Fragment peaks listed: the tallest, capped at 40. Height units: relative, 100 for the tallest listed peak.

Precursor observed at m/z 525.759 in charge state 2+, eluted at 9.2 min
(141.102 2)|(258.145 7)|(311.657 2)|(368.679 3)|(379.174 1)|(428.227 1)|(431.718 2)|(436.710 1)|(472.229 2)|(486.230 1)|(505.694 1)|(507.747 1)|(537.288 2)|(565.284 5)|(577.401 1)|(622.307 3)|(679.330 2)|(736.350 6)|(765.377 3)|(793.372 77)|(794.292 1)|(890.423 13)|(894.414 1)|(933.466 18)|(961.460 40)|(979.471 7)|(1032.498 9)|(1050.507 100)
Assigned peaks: 258.15 is y3, 486.23 is y7, 894.41 is y11, 428.23 is b4, 565.28 is b5, 622.31 is b6, 311.66 is b6^2+, 679.33 is b7, 736.35 is b8, 368.68 is b8^2+, 793.37 is b9, 890.42 is b10, 961.46 is b11, 436.71 is b10-H2O^2+, 472.23 is b11-H2O^2+, 537.29 is a5, 765.38 is a9, 933.47 is a11, 1050.51 is precursor
Best hit: RPSSHGGGGPAA
ID confidence: 99%
Modified residues: none
Calculated monoisotopic mass: 1049.5003 Da
Share of listed intensity explained: 92%
Bonds covered: 9 of 11
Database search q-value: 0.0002
Taxon: Homo sapiens
Measured neutral mass: 1049.503 Da
Residues whose order the peaks leave open: P2-S4

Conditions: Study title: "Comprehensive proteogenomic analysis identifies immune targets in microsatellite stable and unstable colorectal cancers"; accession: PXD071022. Material from Homo sapiens was analysed. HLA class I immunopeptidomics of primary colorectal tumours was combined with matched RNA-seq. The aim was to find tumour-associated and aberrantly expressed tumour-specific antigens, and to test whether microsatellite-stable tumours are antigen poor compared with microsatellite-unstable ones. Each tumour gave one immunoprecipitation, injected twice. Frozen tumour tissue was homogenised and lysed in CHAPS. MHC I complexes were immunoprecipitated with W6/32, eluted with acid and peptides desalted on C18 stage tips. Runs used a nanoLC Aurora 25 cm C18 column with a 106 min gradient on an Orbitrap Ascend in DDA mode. Experimental condition: material: primary tumor tissue (large intestine); clinical group: mucinous adenocarcinoma; extract: HLA class I peptides (W6/32 immunoprecipitation). Keep in mind that nobody digested this sample with a protease before measuring it. Instrument of acquisition: Orbitrap Ascend.